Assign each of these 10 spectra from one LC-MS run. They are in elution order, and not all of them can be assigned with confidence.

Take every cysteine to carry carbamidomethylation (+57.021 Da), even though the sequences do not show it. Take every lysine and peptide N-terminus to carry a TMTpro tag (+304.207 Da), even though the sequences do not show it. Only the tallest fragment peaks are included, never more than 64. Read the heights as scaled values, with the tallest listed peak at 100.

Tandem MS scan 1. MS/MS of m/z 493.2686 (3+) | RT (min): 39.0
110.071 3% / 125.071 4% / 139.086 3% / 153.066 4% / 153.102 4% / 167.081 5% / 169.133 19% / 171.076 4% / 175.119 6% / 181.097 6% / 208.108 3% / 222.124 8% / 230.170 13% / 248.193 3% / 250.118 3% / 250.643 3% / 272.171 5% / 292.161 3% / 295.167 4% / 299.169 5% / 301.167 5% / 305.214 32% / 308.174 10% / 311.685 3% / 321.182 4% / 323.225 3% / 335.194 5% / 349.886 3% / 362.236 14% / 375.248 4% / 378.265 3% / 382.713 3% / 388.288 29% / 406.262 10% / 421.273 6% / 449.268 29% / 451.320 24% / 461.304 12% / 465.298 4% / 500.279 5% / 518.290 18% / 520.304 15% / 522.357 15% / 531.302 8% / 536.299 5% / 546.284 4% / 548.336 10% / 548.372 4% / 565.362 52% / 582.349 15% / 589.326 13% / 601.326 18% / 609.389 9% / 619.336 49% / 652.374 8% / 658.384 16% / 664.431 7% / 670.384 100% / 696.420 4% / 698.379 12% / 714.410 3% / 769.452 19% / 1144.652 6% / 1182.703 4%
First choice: GSST[Phospho]PVKN (prob. 98%)
Mods: phosphorylation on T4 | Neutral mass: 1476.784 Da
Matched peaks:
* 565.362 = y2
* 619.336 = b4-H3PO4
* 305.214 = tag ion
* 449.268 = b2
* 518.290 = b3-H2O
* 362.236 = b1
* 548.336 = y2-NH3
* 664.431 = y3
* 421.273 = a2
* 536.299 = b3

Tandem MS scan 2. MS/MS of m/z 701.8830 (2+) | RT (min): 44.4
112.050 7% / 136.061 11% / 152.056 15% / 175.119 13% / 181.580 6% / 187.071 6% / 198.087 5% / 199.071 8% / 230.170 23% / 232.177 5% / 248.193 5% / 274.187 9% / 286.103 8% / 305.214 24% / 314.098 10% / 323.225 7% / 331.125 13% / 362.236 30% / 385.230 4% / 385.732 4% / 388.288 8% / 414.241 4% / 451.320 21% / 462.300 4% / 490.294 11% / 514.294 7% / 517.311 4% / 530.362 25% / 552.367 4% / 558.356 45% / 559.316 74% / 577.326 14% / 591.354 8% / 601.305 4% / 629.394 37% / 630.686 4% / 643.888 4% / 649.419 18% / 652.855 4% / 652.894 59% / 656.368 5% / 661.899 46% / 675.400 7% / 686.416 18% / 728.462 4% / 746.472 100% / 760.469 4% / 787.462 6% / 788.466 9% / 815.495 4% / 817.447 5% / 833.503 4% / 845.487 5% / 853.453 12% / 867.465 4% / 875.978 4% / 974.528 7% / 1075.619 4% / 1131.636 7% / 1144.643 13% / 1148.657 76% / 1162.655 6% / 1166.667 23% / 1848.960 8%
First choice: GQS[Phospho]PPTK (prob. 99%)
Mods: phosphorylation on S3 | Neutral mass: 1401.751 Da
Matched peaks:
* 746.472 = y4
* 559.316 = b3-H3PO4
* 652.894 = prec-H3PO4++
* 362.236 = b1
* 305.214 = tag ion
* 451.320 = y1
* 649.419 = y3
* 490.294 = b2
* 656.368 = b4-H3PO4
* 552.367 = y2
* 815.495 = y5-H3PO4
* 462.300 = a2
* 728.462 = y4-H2O

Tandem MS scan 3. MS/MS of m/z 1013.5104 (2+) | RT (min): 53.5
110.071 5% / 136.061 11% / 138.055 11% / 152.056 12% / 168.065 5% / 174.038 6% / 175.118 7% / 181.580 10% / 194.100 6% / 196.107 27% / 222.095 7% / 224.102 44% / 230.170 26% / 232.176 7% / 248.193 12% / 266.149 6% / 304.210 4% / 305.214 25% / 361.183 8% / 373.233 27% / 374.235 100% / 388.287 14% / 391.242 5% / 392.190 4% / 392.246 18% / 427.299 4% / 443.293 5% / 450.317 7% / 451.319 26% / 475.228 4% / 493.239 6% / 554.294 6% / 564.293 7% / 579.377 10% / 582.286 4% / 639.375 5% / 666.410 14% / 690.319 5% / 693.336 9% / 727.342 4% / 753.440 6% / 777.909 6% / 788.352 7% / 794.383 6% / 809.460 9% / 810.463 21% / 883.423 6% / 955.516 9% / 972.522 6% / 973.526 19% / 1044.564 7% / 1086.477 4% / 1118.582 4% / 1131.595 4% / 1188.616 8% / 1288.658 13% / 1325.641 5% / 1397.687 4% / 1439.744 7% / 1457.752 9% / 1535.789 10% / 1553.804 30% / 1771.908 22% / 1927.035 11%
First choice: S[Phospho]PPATGSAYGSSQK (prob. 98%)
Mods: phosphorylation on S1 | Neutral mass: 2025.006 Da
Matched peaks:
* 451.319 = y1
* 305.214 = tag ion
* 810.463 = y5
* 973.526 = y6
* 666.410 = y3
* 579.377 = y2
* 1457.752 = y12
* 955.516 = b8-H3PO4
* 1188.616 = y9
* 1044.564 = y7
* 1439.744 = y12-H2O
* 753.440 = y4
* 266.149 = internal PPA
* 777.909 = y13++
* 639.375 = b4-H3PO4
* 1118.582 = b9-H3PO4
* 1131.595 = y8

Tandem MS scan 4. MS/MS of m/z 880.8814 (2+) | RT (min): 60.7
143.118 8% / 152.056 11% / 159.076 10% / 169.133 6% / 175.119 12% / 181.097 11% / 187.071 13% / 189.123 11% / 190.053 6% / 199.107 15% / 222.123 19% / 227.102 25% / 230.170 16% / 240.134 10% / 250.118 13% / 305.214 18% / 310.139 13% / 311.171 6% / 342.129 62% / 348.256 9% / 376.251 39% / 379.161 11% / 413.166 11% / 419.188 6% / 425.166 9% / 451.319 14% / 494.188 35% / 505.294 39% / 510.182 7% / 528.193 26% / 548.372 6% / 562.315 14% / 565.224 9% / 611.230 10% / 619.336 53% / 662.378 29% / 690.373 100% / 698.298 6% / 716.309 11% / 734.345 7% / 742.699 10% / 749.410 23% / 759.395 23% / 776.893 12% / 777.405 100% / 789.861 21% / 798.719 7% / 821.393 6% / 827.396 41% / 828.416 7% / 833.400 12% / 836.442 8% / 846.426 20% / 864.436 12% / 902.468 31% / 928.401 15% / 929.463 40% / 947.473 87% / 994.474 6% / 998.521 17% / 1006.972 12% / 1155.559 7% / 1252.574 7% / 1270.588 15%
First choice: AEGGASST[Phospho]PEDADGI (prob. 98%)
Mods: phosphorylation on T8 | Neutral mass: 1759.748 Da
Matched peaks:
* 777.405 = b6
* 690.373 = b5
* 947.473 = b8-H3PO4
* 342.129 = internal PED
* 619.336 = b4
* 505.294 = b2
* 376.251 = b1
* 662.378 = a5
* 528.193 = internal PEDAD
* 227.102 = internal PE
* 759.395 = b6-H2O
* 749.410 = a6
* 846.426 = b7-H2O
* 305.214 = tag ion
* 199.107 = internal PE-CO
* 562.315 = b3
* 187.071 = internal EG
* 864.436 = b7
* 189.123 = y2
* 413.166 = internal PEDA
* 716.309 = y7
* 159.076 = internal AS
* 348.256 = a1
* 836.442 = a7
* 698.298 = y7-H2O

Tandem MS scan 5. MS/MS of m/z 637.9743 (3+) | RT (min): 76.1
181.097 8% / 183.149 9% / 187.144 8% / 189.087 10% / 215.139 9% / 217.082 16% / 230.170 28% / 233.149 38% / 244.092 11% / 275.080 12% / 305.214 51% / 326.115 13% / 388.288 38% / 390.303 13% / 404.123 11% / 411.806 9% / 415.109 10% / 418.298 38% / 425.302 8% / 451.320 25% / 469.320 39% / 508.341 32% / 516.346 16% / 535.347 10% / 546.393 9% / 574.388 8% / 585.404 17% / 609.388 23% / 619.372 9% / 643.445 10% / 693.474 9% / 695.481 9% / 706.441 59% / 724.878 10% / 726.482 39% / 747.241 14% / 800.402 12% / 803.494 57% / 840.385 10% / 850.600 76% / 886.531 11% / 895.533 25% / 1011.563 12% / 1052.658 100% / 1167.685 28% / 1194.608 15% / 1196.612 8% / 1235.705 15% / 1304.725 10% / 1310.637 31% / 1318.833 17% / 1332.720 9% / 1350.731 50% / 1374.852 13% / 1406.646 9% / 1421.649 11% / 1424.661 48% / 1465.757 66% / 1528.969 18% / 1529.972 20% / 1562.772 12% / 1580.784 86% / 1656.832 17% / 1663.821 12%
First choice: LKSDDS[Phospho]DDDTL (prob. 70%); alternatively LKSDDSDDDT[Phospho]L (prob. 30%)
The fragments leave the site open.
Neutral mass: 1910.901 Da
Matched peaks, taking the likeliest candidate:
* 1052.658 = b4
* 850.600 = b2
* 305.214 = tag ion
* 469.320 = b3++
* 233.149 = y2
* 418.298 = b1
* 1167.685 = b5
* 390.303 = a1
* 840.385 = b9++
* 215.139 = y2-H2O

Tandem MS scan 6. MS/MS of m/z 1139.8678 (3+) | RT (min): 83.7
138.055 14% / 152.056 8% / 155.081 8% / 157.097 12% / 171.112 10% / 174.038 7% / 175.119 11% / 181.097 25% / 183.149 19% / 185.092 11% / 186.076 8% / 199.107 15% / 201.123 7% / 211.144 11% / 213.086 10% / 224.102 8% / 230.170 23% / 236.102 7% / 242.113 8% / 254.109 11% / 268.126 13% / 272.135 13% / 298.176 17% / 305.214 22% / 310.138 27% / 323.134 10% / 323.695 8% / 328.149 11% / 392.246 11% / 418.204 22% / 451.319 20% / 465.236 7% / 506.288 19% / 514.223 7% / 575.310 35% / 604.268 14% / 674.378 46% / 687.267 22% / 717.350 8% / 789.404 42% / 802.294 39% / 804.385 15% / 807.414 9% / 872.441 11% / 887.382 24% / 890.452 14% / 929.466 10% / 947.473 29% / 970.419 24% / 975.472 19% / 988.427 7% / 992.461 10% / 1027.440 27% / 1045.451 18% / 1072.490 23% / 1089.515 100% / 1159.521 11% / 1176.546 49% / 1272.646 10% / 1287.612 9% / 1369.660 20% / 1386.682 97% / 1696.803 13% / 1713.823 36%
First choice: SNS[Phospho]VDTGPSSSLSTPTEPLSPTSSLGEERN (prob. 99%)
Mods: phosphorylation on S3 | Neutral mass: 3416.582 Da
Matched peaks:
* 1089.515 = y10
* 1386.682 = y13
* 1176.546 = y11
* 674.378 = b4-H3PO4
* 789.404 = b5-H3PO4
* 1713.823 = y16
* 575.310 = b3-H3PO4
* 947.473 = b7-H3PO4
* 310.138 = internal PTE-H2O
* 1027.440 = b7-H2O
* 181.097 = internal TP-H2O
* 887.382 = b5
* 970.419 = b6-H2O
* 1072.490 = y10-NH3
* 305.214 = tag ion
* 418.204 = y3
* 1369.660 = y13-NH3
* 183.149 = internal PL-CO
* 506.288 = b2
* 1045.451 = b7
* 298.176 = internal PLS
* 199.107 = internal TP
* 804.385 = y7
* 890.452 = b6-H3PO4
* 604.268 = y5
* 272.135 = y2-NH3
* 1696.803 = y16-NH3
* 157.097 = internal PS-CO
* 392.246 = b1
* 1159.521 = y11-NH3
* 328.149 = internal PTE
* 211.144 = internal PL
* 185.092 = internal PS
* 992.461 = y9
* 171.112 = internal LG
* 717.350 = y6
* 242.113 = internal GPS
* 224.102 = internal GPS-H2O
* 155.081 = internal GP
* 201.123 = internal SL
* 988.427 = b6

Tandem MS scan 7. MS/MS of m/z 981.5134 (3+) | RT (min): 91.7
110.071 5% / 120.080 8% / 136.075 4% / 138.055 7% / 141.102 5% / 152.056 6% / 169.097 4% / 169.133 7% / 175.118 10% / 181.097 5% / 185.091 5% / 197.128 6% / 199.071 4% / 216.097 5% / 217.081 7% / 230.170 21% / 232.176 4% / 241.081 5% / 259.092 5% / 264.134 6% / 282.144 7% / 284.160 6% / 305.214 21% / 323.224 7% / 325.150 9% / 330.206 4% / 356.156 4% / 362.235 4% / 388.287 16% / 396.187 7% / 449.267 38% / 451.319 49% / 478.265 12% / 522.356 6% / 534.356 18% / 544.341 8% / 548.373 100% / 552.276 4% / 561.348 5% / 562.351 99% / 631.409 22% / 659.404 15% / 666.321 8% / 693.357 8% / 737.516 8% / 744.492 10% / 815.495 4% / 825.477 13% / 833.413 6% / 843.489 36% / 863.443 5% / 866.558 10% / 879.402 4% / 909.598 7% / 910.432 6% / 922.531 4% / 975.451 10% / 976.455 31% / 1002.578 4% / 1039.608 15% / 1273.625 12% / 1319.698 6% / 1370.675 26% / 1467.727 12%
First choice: GSLPPSPVSQGTLTSEEELT[Phospho]PK (prob. 99%)
Mods: phosphorylation on T20 | Neutral mass: 2941.518 Da
Matched peaks:
* 548.373 = y2
* 562.351 = b3
* 451.319 = y1
* 449.267 = b2
* 843.489 = b6
* 631.409 = y3-H3PO4
* 305.214 = tag ion
* 534.356 = a3
* 1039.608 = b8
* 659.404 = b4
* 825.477 = b6-H2O
* 478.265 = internal PPSPV
* 744.492 = y4-H3PO4
* 544.341 = b3-H2O
* 169.133 = internal PV-CO
* 217.081 = internal SE
* 282.144 = internal PPS
* 284.160 = internal SPV
* 264.134 = internal PPS-H2O
* 1319.698 = y9-H3PO4
* 197.128 = internal PV
* 241.081 = internal EE-H2O
* 216.097 = internal SQ
* 185.091 = internal PS
* 259.092 = internal EE
* 362.235 = b1
* 1002.578 = y6-H3PO4
* 815.495 = a6
* 922.531 = b7-H2O
* 199.071 = internal SE-H2O

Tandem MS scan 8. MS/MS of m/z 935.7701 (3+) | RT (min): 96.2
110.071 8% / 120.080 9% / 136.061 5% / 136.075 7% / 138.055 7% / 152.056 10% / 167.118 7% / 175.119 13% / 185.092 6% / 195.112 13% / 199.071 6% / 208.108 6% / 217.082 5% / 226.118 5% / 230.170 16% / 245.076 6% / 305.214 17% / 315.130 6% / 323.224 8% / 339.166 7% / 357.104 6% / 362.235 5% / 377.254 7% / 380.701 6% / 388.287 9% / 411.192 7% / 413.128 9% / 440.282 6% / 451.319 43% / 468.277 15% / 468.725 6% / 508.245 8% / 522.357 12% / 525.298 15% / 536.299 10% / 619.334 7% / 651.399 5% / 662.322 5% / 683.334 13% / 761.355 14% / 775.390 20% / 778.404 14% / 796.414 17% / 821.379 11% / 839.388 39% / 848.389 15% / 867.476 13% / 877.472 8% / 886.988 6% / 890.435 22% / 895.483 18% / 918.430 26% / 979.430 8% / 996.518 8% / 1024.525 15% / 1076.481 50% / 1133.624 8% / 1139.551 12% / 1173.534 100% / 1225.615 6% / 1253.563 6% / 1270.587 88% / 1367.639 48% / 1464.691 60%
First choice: GSSM[Oxidation]SS[Phospho]PPPLPPPPPMSPSWSER (prob. 65%); alternatively GSSM[Oxidation]S[Phospho]SPPPLPPPPPMSPSWSER (prob. 30%)
The fragments leave the site open.
Neutral mass: 2804.288 Da
Matched peaks, taking the likeliest candidate:
* 1173.534 = y10
* 1270.587 = y11
* 1464.691 = y13
* 1076.481 = y9
* 1367.639 = y12
* 839.388 = b6-H3PO4
* 305.214 = tag ion
* 848.389 = y7
* 761.355 = y6
* 175.119 = y1
* 195.112 = internal PP
* 683.334 = b4
* 536.299 = b3
* 979.430 = y8
* 167.118 = internal PP-CO
* 619.334 = b4-CH4SO
* 185.092 = internal SP
* 199.071 = internal SE-H2O
* 1253.563 = y11-NH3
* 362.235 = b1
* 217.082 = internal SE

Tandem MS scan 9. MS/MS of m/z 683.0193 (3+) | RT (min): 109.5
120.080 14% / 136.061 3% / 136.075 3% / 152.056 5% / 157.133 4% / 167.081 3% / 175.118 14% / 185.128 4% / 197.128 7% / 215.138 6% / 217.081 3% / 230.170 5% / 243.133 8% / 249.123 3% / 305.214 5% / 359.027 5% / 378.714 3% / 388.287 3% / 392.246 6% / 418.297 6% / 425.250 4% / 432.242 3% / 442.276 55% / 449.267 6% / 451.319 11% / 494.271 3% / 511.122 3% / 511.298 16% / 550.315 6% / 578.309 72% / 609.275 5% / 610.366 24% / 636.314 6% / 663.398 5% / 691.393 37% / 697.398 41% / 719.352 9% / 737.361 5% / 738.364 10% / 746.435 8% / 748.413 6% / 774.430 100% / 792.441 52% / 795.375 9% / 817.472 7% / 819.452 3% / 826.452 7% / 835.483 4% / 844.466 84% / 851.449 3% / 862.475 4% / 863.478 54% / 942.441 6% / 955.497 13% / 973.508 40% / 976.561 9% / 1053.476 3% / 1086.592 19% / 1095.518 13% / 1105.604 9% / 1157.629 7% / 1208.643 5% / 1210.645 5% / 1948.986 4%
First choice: SGELTALEFSVS[Phospho]PGLR (prob. 99%)
Mods: phosphorylation on S12 | Neutral mass: 2046.036 Da
Matched peaks:
* 774.430 = b5-H2O
* 844.466 = y8-H3PO4
* 578.309 = b3
* 442.276 = y4
* 863.478 = b6
* 792.441 = b5
* 697.398 = y7-H3PO4
* 973.508 = y9-H3PO4
* 691.393 = b4
* 610.366 = y6-H3PO4
* 1086.592 = y10-H3PO4
* 511.298 = y5-H3PO4
* 175.118 = y1
* 120.080 = imm. F
* 795.375 = y7
* 976.561 = b7
* 1105.604 = b8
* 243.133 = internal EL
* 1157.629 = y11-H3PO4
* 197.128 = internal LT-H2O
* 449.267 = b2
* 392.246 = b1
* 550.315 = a3
* 215.138 = internal LT
* 942.441 = y8
* 305.214 = tag ion
* 609.275 = y5
* 663.398 = a4
* 185.128 = internal AL
* 157.133 = internal AL-CO
* 425.250 = y4-NH3
* 835.483 = a6
* 1053.476 = y9-H2O

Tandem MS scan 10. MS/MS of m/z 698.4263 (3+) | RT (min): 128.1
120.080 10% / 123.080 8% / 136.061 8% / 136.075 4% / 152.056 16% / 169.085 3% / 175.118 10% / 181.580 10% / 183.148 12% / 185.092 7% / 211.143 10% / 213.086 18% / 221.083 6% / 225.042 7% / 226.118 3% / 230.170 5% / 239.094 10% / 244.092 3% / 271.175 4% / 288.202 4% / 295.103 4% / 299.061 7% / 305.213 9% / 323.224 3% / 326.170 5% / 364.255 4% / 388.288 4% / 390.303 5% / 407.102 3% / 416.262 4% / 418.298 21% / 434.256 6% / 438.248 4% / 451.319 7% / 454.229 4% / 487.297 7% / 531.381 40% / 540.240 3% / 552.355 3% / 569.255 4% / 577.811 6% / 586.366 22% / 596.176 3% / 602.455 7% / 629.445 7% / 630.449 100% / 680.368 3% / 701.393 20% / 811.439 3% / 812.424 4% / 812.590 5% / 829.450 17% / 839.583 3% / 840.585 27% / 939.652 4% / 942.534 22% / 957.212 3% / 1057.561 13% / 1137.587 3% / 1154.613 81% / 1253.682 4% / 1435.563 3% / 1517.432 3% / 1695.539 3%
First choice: LLVPLVPDLQDVAQLR (prob. 99%)
Mods: only the fixed ones | Neutral mass: 2092.257 Da
Matched peaks:
* 630.449 = b3
* 1154.613 = y10
* 531.381 = b2
* 840.585 = b5
* 942.534 = y8
* 586.366 = y5
* 418.298 = b1
* 701.393 = y6
* 213.086 = internal PD
* 829.450 = y7
* 1057.561 = y9
* 183.148 = internal PL-CO
* 211.143 = internal PL
* 175.118 = y1
* 305.213 = tag ion
* 602.455 = a3
* 185.092 = internal PD-CO
* 487.297 = y4
* 577.811 = y10++
* 812.590 = a5
* 390.303 = a1
* 326.170 = internal PDL
* 939.652 = b6
* 271.175 = y2-NH3
* 569.255 = internal PDLQD
* 1253.682 = y11
* 454.229 = internal PDLQ
* 288.202 = y2
* 416.262 = y3
* 812.424 = y7-NH3
* 244.092 = internal QD
* 811.439 = y7-H2O
* 1137.587 = y10-NH3

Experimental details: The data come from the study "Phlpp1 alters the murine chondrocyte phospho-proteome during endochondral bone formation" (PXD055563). The sample was obtained from Mus musculus. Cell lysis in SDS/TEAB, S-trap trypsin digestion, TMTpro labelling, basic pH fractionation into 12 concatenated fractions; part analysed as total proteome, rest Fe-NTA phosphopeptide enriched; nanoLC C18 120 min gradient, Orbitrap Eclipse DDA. Experimental condition: material: chondrocytes; extract: phosphopeptide enriched (Fe-NTA); fraction: 08. Digest: trypsin.